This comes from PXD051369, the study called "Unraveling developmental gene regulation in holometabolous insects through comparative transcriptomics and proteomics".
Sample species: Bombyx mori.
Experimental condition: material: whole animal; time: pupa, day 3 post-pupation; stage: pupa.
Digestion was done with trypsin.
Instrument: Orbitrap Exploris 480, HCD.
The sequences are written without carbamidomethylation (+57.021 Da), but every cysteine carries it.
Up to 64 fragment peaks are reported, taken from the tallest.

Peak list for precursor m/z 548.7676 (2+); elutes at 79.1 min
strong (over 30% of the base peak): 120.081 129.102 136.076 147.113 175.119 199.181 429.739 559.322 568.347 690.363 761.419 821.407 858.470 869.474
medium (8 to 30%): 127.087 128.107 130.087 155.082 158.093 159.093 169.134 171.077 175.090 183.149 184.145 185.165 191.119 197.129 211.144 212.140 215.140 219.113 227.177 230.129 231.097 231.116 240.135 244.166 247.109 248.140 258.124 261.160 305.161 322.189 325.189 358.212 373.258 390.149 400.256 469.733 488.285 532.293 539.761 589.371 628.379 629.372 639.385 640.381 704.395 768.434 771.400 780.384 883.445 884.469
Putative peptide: QFMMADVVR
Probability: 99%
Close rivals: none close
Modifications: none
Molecular formula: C47H77N13O13S2
Explained intensity: 27%
Order taken from the database: Q1-F2
Peak labels:
- 120.081: immonium F
- 158.093: y_1-NH3
- 175.119: y_1
- 248.140: a_2
- 258.124: b_2-H2O
- 373.258: y_3
- 390.149: b_3-NH3
- 488.285: y_4
- 539.761: parent-H2O 2+
- 559.322: y_5
- 690.363: y_6
- 821.407: y_7